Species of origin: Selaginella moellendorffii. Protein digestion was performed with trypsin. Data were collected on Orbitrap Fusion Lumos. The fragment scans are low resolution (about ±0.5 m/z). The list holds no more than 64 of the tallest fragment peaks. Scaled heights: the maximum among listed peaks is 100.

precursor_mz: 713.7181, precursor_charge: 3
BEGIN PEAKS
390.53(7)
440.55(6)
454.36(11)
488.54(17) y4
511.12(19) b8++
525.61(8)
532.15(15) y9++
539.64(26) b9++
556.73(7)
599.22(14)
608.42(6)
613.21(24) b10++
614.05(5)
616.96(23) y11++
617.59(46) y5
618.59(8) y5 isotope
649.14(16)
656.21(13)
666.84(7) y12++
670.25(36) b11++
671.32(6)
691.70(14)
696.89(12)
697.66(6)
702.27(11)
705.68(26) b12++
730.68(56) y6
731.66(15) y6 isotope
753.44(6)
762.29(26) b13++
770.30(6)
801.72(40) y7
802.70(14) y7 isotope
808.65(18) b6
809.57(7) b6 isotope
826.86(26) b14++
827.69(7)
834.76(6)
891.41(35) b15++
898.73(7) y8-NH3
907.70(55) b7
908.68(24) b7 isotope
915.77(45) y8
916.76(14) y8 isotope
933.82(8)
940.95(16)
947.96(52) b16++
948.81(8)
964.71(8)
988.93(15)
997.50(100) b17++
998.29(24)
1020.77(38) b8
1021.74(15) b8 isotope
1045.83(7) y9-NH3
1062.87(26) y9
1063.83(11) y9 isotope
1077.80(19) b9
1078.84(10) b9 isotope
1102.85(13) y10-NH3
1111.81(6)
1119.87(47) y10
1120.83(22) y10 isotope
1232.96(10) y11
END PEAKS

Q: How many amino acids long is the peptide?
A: 18 residues long.

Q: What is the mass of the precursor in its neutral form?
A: That works out to 2138.132 Da: (m/z − 1.00728) × 3.

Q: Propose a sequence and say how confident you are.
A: WAQHWVVIGFNALEEIVK, 99%

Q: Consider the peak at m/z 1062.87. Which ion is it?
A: The annotation at m/z 1062.87 is y9, which stands for the last 9 residues (FNALEEIVK), charge 1+.

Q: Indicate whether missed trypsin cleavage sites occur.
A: Zero missed sites.